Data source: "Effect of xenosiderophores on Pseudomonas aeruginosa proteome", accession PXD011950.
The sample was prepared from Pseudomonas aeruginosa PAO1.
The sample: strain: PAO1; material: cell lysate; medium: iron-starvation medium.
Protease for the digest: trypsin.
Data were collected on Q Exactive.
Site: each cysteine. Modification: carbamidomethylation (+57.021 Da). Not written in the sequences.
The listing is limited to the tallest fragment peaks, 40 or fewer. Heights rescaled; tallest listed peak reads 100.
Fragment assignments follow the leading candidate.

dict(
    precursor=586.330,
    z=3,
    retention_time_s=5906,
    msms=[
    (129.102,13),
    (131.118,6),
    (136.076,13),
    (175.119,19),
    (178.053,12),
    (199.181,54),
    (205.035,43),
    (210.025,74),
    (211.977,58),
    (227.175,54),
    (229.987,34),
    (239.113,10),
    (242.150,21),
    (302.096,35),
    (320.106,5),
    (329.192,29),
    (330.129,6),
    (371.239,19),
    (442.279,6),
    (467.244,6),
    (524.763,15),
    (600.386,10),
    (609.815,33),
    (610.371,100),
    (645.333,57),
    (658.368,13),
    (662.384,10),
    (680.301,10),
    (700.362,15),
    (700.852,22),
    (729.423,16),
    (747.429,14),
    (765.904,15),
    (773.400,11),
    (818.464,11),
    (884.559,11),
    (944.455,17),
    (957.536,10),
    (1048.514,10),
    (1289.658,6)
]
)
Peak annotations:
- y1, 175.119
- y3, 329.192
- y4, 442.279
- y6, 610.371
- y7, 747.429
- y8, 818.464
- y9++, 467.244
- y10, 1048.514
- y10++, 524.763
- y12++, 609.815
- y13, 1289.658
- y13++, 645.333
- y15++, 765.904
- b2, 227.175
- y14-H2O++, 700.362
- y14-NH3++, 700.852
- a2, 199.181
- int LQ, 242.150
- int DDA, 302.096
Best candidate: LLLQAGLDDAHPALPGR
Match probability: 0.99
Formula: C78H129N23O23; Theoretical neutral mass: 1755.9632 Da; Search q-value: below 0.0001; Organism: Pseudomonas aeruginosa; Residues whose order the peaks leave open: L3-Q4, G6-L7, P12-A13, P15-G16
Likely interfering peptide: VDDLEQAILR [z=2] - b3 330.129, y5 600.386, y6 729.423, y8 957.536